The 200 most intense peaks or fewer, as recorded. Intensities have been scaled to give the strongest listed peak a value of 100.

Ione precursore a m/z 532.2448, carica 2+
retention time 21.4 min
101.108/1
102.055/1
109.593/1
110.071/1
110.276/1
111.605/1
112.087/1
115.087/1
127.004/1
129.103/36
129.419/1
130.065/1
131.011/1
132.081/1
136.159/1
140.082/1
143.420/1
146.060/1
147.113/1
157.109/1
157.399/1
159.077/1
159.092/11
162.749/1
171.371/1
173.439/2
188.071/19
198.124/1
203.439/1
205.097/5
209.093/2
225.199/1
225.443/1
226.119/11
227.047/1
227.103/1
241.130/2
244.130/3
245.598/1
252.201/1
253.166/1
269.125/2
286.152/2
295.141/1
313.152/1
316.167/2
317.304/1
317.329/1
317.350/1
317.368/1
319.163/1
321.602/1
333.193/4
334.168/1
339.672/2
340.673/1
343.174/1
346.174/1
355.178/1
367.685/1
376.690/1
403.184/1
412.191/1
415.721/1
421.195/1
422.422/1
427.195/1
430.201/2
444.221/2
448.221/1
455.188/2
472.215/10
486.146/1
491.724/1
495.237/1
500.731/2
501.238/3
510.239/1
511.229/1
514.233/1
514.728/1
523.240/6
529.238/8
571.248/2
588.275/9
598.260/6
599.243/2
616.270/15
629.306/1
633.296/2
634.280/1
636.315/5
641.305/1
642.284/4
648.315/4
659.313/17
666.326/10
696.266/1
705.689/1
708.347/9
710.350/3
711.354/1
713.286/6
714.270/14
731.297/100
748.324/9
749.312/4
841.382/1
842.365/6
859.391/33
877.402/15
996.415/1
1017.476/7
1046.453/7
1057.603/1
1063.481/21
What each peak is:
y1+ +W	205.097
y2+ +K	333.193
y3+ +D	448.221
b2+ +RE	286.152
b3+ +G	343.174
b4+ +E	472.215
b5+ +G	529.238
b6+ +S	616.270
b7+ +D	731.297
b8+ +K	859.391
b8++	430.201
y2-NH3+	316.167
b2-NH3+	269.125
b4-NH3+	455.188
b5-H2O+	511.229
b6-H2O+	598.260
b6-NH3+	599.243
b7-H2O+	713.286
b7-NH3+	714.270
b8-H2O+	841.382
b8-NH3+	842.365
b8-H2O++	421.195
a4+	444.221
a6+	588.275
p-H2O++	523.240
p+	1063.481
int DK	244.130
imm(K)	101.108
imm(E)	102.055
imm(R-NH3)	112.087
imm(W)	159.092
Likeliest peptide: REGEGSDKW (0.99)
Monoisotopic mass: 1062.4730 Da; Organism: Homo sapiens; Order not shown by the fragments: R1-E2

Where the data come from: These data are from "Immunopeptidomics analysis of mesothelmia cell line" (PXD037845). Sample species: Homo sapiens. Enzyme field: none; sample not digested. Measurements were performed with Orbitrap Fusion as the instrument.